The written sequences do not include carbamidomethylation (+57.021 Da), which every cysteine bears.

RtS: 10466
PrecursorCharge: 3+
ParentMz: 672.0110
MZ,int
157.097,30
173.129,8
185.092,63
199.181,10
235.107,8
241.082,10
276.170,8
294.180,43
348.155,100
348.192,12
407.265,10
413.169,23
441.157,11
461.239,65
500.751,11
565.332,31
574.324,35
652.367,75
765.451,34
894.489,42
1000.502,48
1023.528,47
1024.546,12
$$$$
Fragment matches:
mz,ion
294.180,y2
407.265,y3
565.332,y5
652.367,y6
765.451,y7
894.489,y8
1023.528,y9
185.092,b2
348.155,b3
461.239,b4
574.324,b5
276.170,y2-18
157.097,a2
235.107,int(AY)
348.192,int(AYL)
Ranked matches:
#1 [Acetyl]-AAYLLGCSLEELSSAIFK - 90%
Formula: C91H144N20O29S
Theoretical neutral mass: 2013.0129 Da
Mass error: -0.8 ppm
Bond coverage: 11 of 17
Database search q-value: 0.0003
Protein match: Unconventional myosin-XVIIIa (Myo18a, Q9JMH9)
Species: Mus musculus

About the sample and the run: The biological material was derived from Mus musculus. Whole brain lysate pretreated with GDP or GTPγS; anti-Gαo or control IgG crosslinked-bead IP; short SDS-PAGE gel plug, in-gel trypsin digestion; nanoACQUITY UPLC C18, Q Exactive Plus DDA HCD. The digest was prepared with trypsin. The mass spectrometer used for acquisition was Q Exactive Plus.